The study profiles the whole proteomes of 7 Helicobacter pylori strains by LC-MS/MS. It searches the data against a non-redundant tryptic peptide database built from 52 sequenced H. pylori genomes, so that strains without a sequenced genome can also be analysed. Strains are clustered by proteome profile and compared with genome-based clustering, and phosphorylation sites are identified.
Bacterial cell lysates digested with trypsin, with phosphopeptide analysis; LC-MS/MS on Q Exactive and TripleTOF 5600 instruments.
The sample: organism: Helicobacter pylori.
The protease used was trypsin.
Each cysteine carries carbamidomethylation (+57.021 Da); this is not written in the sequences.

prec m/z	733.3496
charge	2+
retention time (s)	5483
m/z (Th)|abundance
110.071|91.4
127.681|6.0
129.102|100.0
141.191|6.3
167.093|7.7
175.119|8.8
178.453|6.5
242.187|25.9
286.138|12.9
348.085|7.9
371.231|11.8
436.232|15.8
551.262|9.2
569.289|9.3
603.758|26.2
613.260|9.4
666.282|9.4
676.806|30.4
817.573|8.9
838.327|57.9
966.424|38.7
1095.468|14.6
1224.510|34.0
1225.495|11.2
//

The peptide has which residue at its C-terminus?
R (arginine).

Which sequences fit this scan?
1) LKEEKGDN(+0.98)DNFR, probability 98%

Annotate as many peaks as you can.
y_1+ at 175.119; b_2+ at 242.187; b_3+ at 371.231; y_3+ at 436.232; y_4+ at 551.262; y_10-H2O++ at 603.758; y_5+ at 666.282; y_11++ at 676.806; y_7+ at 838.327; y_8+ at 966.424; y_9+ at 1095.468; y_10+ at 1224.510

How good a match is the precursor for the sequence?
Calculation gives m/z 733.3495, hence an error of +0.1 ppm.

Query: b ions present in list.
b2 and b3.

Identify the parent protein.
Urease subunit beta (ureB, P69996, Helicobacter pylori), residues 390 to 401.

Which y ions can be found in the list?
y1, y3, y4, y5, y7, y8, y9, y10 and y11.